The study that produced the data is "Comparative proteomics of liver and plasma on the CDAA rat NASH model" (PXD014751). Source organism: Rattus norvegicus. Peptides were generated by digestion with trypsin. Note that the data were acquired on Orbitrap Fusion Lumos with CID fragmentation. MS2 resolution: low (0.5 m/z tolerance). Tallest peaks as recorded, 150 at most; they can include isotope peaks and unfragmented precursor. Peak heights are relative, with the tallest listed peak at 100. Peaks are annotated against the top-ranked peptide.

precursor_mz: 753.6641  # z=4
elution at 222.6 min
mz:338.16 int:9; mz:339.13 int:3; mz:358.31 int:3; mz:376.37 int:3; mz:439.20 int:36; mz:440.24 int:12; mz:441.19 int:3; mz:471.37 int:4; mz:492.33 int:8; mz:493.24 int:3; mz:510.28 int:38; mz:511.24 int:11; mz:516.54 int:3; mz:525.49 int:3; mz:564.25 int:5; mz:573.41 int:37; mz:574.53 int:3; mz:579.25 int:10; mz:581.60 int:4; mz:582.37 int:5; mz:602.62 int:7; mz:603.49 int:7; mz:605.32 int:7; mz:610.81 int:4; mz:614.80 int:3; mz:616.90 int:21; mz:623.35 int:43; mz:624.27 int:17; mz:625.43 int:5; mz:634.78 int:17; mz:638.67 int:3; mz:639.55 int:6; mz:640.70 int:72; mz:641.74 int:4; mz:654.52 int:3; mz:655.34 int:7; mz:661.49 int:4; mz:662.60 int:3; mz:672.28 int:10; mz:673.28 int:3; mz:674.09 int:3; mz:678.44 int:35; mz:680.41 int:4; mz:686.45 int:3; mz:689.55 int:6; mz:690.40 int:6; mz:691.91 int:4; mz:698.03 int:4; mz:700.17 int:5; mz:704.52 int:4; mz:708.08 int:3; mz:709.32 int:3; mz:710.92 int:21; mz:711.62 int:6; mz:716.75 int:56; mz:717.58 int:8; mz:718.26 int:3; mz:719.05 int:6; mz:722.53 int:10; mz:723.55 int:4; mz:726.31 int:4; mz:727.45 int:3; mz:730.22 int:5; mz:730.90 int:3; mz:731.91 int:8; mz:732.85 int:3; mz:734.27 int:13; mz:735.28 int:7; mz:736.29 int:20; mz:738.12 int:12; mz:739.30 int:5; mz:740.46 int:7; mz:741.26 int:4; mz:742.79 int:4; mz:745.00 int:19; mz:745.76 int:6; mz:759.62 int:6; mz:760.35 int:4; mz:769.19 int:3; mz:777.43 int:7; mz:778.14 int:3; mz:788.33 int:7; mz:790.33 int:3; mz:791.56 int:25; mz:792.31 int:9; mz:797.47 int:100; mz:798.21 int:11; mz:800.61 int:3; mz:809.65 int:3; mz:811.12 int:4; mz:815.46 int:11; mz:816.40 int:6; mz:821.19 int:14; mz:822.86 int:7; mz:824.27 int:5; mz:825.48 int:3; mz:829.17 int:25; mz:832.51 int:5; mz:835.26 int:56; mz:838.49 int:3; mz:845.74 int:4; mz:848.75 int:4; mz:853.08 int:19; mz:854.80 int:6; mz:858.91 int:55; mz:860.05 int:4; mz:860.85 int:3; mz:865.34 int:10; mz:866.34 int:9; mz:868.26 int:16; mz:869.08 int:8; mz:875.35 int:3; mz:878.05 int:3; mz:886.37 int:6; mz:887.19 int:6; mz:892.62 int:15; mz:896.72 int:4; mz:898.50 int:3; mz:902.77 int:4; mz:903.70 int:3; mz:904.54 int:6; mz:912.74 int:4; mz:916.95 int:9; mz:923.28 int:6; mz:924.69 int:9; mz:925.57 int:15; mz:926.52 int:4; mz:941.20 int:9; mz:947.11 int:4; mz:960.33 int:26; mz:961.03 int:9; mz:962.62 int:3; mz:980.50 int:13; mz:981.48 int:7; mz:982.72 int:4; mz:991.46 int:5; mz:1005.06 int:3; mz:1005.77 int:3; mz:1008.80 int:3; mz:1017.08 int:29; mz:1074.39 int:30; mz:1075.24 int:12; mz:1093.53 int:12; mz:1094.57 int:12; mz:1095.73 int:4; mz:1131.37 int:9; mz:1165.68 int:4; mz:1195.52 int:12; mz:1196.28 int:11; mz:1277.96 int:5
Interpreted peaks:
338.16: y2
439.20: y3
440.24: y3 13C
510.28: y4
511.24: y4 13C
616.90: b13+++
623.35: y5
624.27: y5 13C
640.70: b14+++
678.44: b15+++
716.75: b16+++
797.47: b18+++
835.26: b19+++
858.91: b20+++ or b12-H2O++
865.34: y7
868.26: b12++
924.69: b13++
925.57: y14++
960.33: b14++
980.50: y8
981.48: y8 13C
1074.39: b16++
1093.53: y9
1195.52: b18++
First choice: LLRDYQELMNTK[TMT6plex]LALDLEIATYR
ID confidence: 99%
Other possibilities: none in contention
Mods: a TMT 6/10/11-plex tag on K12
Elemental formula: C132[13C]4H224N33[15N]O40S
Bond coverage: 10 of 22
Taxon: Homo sapiens
Order taken from the database: L1-M9, N10-K12, L17-E18, Y22-R23